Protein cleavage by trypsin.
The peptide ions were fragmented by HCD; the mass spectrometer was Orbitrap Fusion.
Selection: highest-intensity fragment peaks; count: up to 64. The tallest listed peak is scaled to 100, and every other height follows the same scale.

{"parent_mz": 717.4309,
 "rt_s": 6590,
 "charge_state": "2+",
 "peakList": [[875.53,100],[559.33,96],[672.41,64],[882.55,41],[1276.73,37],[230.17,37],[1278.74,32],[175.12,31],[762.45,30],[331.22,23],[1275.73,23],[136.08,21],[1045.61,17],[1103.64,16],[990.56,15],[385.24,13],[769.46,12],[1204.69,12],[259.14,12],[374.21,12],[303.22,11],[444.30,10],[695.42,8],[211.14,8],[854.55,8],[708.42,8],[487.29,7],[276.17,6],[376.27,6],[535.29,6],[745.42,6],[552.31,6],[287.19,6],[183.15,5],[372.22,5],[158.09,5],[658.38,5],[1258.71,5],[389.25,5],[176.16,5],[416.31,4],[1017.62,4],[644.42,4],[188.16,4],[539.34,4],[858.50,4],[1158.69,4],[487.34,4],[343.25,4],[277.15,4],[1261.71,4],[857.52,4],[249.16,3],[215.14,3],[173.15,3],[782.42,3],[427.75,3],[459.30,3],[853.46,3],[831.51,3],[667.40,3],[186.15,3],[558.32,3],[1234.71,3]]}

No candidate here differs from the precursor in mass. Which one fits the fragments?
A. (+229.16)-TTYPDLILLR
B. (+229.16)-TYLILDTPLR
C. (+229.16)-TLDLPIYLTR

C, namely (+229.16)-TLDLPIYLTR. Matches among the b and y ions: 3 for A, 3 for B and 16 for C.

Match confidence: 99%
Fragment assignments:
| m/z | ion |
|---|---|
| 136.08 | imm. Y |
| 158.09 | y1-NH3 |
| 175.12 | y1 |
| 183.15 | internal LP-CO |
| 211.14 | internal LP |
| 215.14 | internal LT |
| 230.17 | cleaved tag |
| 249.16 | internal IY-CO |
| 259.14 | y2-NH3 |
| 276.17 | y2 |
| 277.15 | internal IY |
| 303.22 | a1 |
| 331.22 | b1 |
| 372.22 | y3-NH3 |
| 374.21 | internal PIY |
| 389.25 | y3 |
| 416.31 | a2 |
| 444.30 | b2 |
| 487.29 | internal LPIY |
| 535.29 | y4-NH3 |
| 552.31 | y4 |
| 559.33 | b3 |
| 644.42 | a4 |
| 672.41 | b4 |
| 708.42 | p-H2O^2 |
| 745.42 | y6-NH3 |
| 762.45 | y6 |
| 769.46 | b5 |
| 854.55 | a6 |
| 857.52 | y7-H2O |
| 858.50 | y7-NH3 |
| 875.53 | y7 |
| 882.55 | b6 |
| 990.56 | y8 |
| 1017.62 | a7 |
| 1045.61 | b7 |
| 1103.64 | y9 |
| 1158.69 | b8 |
Further peaks fit a co-eluting peptide: (+229.16)-LPM(+15.99)ALTAENLADQYK(+229.16) (3+, m/z 718.06): y1 376.27, y2 539.34, b4 658.38, y3 667.40, y4 782.42, y5 853.46